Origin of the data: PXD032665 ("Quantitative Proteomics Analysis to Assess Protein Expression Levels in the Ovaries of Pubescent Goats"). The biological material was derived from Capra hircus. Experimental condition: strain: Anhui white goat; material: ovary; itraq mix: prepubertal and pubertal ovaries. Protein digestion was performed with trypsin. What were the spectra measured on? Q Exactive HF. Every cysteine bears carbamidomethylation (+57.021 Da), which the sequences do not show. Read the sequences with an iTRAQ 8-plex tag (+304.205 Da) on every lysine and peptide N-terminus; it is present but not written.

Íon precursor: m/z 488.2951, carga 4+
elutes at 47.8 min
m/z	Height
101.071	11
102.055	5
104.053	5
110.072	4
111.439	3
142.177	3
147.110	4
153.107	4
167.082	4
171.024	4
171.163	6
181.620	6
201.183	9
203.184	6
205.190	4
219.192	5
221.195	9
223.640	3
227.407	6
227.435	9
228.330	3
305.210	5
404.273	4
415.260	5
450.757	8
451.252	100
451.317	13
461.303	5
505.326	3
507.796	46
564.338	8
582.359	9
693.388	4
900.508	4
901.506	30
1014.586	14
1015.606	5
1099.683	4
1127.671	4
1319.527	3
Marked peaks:
451.32	y1 +K
582.36	y2 +M
901.51	b5
451.25	b5^2+
1014.59	b6 +L
507.80	b6^2+
1127.67	b7 +I
564.34	b7^2+
693.39	y3-NH3
101.07	imm(Q)
102.06	imm(E)
104.05	imm(M)
305.21	whole tag
Possible peptides: {"RPVEDLILQMK": "99%"}
Formula: C73[13C]14H152N22[15N]2O23S
Theoretical neutral mass: 1949.1593 Da
Mass error: -4.1 ppm